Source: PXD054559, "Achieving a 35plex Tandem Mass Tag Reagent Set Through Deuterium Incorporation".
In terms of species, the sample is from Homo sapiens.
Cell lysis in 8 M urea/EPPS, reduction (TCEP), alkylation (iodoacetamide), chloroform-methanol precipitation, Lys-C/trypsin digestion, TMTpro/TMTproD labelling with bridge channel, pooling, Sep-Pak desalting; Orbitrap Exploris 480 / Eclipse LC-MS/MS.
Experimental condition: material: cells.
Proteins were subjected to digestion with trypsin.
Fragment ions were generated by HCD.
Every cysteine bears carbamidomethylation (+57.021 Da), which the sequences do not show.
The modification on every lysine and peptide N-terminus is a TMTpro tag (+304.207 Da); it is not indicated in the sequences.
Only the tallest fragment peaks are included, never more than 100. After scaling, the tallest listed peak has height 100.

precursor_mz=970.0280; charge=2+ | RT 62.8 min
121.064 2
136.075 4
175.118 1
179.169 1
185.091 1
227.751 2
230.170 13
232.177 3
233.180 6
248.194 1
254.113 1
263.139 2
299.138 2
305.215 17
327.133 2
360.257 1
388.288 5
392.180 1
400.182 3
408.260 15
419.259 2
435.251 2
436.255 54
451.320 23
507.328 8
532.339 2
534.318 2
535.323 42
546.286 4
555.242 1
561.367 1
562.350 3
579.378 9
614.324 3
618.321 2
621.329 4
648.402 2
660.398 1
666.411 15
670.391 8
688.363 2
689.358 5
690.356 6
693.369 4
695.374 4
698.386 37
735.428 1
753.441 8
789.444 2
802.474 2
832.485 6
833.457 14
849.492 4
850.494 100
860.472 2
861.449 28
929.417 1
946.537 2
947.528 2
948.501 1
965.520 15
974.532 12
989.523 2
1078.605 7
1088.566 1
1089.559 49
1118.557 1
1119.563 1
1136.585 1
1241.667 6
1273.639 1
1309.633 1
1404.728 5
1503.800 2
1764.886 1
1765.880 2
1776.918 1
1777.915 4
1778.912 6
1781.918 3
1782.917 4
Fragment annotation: y1 +K 451.320, y2 +Q 579.378, y3 +S 666.411, y4 +S 753.441, y5 +P 850.494, y6 +D 965.520, y7 +L 1078.605, y8 +Y 1241.667, y9 +Y 1404.728, y10 +V 1503.800, b1 +M 436.255, b2 +V 535.323, b3 +Y 698.386, b4 +Y 861.449, b5 +L 974.532, b6 +D 1089.559, b8 +PS 1273.639, y2-H2O 561.367, y2-NH3 562.350, y3-H2O 648.402, y4-H2O 735.428, y5-H2O 832.485, y6-NH3 948.501, a1 408.260, a2 507.328, a3 670.391, a4 833.457, a5 946.537, internal PS 185.091, internal VY 263.139, internal YY-CO 299.138, internal YY 327.133, internal YLD 392.180, internal PSSQ 400.182, internal YYLD 555.242, Y immonium 136.075, intact tag 305.215
Best candidate: MVYYLDPSSQK (secure, 99%)
Modifications: only the fixed ones
Precursor mass error: -0.2 ppm
Explained intensity: 81%
Bond coverage: 10 of 10
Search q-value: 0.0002
Source protein: N-alpha-acetyltransferase 15, NatA auxiliary subunit (NAA15, Q9BXJ9)
Location: 771-781
Order taken from the database: none